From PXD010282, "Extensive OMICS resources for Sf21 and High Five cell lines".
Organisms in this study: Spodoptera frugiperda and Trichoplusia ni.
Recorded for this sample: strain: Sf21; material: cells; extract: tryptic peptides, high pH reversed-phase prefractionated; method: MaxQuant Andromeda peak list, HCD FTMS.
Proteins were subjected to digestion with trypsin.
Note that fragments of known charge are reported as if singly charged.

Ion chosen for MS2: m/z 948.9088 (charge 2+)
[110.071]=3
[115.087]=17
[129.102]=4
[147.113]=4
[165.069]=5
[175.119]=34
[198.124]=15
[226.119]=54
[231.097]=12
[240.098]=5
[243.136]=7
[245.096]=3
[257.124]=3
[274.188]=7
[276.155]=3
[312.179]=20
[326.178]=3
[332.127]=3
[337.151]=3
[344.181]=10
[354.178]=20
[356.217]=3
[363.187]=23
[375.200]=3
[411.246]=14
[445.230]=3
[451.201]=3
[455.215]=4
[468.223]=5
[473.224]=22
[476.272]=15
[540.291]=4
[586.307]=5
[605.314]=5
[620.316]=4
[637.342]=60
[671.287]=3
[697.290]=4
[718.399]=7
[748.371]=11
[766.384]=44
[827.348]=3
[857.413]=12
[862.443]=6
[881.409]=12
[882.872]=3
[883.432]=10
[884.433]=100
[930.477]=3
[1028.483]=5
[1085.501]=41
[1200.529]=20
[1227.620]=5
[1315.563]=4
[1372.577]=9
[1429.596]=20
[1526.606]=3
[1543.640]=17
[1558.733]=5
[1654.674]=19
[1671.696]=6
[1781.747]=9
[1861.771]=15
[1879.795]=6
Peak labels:
ion	m/z
y1+ +R	175.119
y2+ +H	312.179
y3+ +V	411.246
y4+ +E	540.291
y5+ +P	637.342
y6+ +E	766.384
y7+ +D	881.409
y8+ +F	1028.483
y9+ +G	1085.501
y10+ +D	1200.529
y11+ +D	1315.563
y12+ +G	1372.577
y13+ +G	1429.596
y14+ +N	1543.640
y15+ +Q	1671.696
b2+ +PQ	226.119
b3+ +Q	354.178
b4+ +N	468.223
b7+ +GGD	697.290
y5-NH3+	620.316
y6-H2O+	748.371
y14-NH3+	1526.606
y15-NH3+	1654.674
y15-H2O++	827.348
y16-H2O+	1781.747
b3-NH3+	337.151
a2+	198.124
QQ internal	257.124
EPEV internal	455.215
Imm-H	110.071
Candidates, best first:
#1 PQQNGGDDGFDEPEVHR, 0.99
Calculated monoisotopic mass: 1895.8034 Da
Cleavages seen: 15 of 16
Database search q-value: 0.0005
Order taken from the database: P1-Q2